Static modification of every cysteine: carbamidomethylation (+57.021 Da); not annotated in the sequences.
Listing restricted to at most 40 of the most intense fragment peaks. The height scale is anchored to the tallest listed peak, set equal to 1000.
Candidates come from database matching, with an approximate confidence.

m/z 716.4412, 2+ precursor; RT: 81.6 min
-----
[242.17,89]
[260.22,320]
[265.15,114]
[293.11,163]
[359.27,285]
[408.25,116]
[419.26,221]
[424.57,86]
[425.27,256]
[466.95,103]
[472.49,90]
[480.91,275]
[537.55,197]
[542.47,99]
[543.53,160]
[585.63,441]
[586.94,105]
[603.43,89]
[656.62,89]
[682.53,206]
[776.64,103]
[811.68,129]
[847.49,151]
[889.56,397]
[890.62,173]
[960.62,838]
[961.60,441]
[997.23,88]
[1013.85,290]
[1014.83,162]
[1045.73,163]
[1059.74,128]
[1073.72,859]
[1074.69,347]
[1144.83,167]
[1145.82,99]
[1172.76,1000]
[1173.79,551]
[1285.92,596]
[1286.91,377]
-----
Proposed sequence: FDRPFLIAIVLK (prob. 0.99)
Calculated monoisotopic mass: 1430.8650 Da
Error: +2.0 ppm
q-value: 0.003
Protein match: Serpin domain-containing protein (JEQ12_008022, A0A835ZPL0)
Neutral mass: 1430.868 Da
Order not shown by the fragments: F1-D2, P4-L6
Identified fragments: 242.17 (y2-H2O), 260.22 (y2), 359.27 (y3), 419.26 (b3), 472.49 (y4), 480.91 (b8 2+), 537.55 (b9 2+), 543.53 (y5), 585.63 (y10 2+), 586.94 (b10 2+), 656.62 (y6), 889.56 (b7), 890.62 (b7 isotope), 960.62 (b8), 961.60 (b8 isotope), 1013.85 (y9), 1014.83 (y9 isotope), 1045.73 (a9), 1073.72 (b9), 1074.69 (b9 isotope), 1172.76 (b10), 1173.79 (b10 isotope), 1285.92 (b11), 1286.91 (b11 isotope)

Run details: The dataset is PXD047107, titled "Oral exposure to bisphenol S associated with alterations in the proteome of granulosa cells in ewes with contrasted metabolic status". Species: Ovis aries. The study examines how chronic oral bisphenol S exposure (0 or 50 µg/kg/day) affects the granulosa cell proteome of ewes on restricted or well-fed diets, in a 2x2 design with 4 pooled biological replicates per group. The sample: strain: Ile-de-France; material: granulosa cells from preovulatory follicles; fraction: gel band 2. enzyme=trypsin. Data acquired on LTQ Orbitrap Velos. The fragment scans are low resolution (about ±0.5 m/z).